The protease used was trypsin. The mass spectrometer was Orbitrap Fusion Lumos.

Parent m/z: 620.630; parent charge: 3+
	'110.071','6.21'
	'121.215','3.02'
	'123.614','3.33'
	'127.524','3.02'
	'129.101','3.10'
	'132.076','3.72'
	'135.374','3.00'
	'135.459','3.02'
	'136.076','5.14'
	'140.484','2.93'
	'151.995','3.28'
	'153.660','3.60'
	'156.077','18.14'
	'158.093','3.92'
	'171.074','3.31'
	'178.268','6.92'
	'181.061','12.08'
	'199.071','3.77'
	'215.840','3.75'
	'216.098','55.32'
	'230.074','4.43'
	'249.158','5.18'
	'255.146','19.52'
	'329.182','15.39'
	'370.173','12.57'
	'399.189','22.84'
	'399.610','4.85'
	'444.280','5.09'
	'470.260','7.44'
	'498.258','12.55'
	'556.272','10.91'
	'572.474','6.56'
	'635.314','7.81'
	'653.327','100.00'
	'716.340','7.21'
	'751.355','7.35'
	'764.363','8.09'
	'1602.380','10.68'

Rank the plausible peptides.
* SQIYSTAVDNQPSVDVH | near certain, 99%

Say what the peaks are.
653.327 y6; 216.098 b2; 399.189 internal PSVD; 255.146 y2; 156.077 y1; 329.182 b3; 370.173 y3; 498.258 internal PSVDV; 556.272 y5; 764.363 y7-17; 635.314 y6-18; 751.355 b7; 110.071 immonium H; 136.076 immonium Y; 199.071 b2-17

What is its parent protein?
Chaperone protein DnaK (dnaK, P45554), residues 393 to 409 (shared; other genes: 1).

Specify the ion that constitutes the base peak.
The ion at m/z 653.327 is y6, corresponding to the last 6 residues (PSVDVH), charge 1+.

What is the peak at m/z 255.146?
Identity of m/z 255.146: y2 - the last 2 residues (VH), charge 1+.

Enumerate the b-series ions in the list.
b2, b3 and b7.